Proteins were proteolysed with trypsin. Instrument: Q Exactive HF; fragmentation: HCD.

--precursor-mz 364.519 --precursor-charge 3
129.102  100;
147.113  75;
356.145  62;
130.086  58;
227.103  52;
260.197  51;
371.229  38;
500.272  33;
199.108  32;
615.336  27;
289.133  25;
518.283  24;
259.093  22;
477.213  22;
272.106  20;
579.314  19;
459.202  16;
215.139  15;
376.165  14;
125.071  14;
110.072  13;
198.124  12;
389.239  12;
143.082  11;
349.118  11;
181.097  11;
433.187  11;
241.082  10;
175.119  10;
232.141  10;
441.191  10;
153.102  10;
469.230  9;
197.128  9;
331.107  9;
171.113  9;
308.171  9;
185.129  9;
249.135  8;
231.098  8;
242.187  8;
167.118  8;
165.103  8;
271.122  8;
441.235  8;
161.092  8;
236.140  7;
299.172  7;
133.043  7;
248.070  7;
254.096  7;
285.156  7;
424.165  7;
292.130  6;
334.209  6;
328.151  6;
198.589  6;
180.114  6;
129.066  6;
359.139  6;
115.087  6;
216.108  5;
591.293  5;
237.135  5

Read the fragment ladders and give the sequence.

Precursor: m/z 364.519; charge: 3+; neutral mass: 1090.535 Da.

Stepping through the y ions from the C-terminus, beginning from water plus a proton (19.018):
y1 147.113: +128.095 = K
y2 260.197: +113.084 = L/I
y3 389.239: +129.042 = E
y4 518.283: +129.044 = E
y5 615.336: +97.053 = P
From: last y ion; to: whole peptide (MH+); difference: 476.21 = unidentified residues

b ladder from the N-terminus, baseline proton = 1.007:
b2 289.133: +288.126 = possibly C(+57.02) + K
b3 376.165: +87.032 = S
b4 477.213: +101.048 = T

Sequence with mass gaps: (288.126 Da)STPEELK. L = Leu or Ile.

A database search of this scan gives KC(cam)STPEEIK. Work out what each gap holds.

KC(cam) weighs 288.126, for the gap of 288.126.
The peptide's calculated mass is 1090.533 Da.

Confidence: 0.99
Matched peaks: y_1 147.113, y_2 260.197, y_3 389.239, y_4 518.283, y_5 615.336, y_5^2 308.171, b_2 289.133, b_3 376.165, b_4 477.213, y_1-H2O 129.102, y_1-NH3 130.086, y_2-H2O 242.187, y_3-H2O 371.229, y_4-H2O 500.272, b_2-H2O 271.122, b_2-NH3 272.106, b_3-NH3 359.139, b_4-H2O 459.202, internal TP-CO 171.113, internal TP-H2O 181.097, internal TP 199.108, internal PE 227.103, internal EE-CO 231.098, internal EE-H2O 241.082, internal C(cam)S 248.070, internal EE 259.093, internal TPE 328.151, internal C(cam)ST-H2O 331.107, internal C(cam)ST 349.118, internal PEE 356.145, internal PEEI 469.230, imm C(cam) 133.043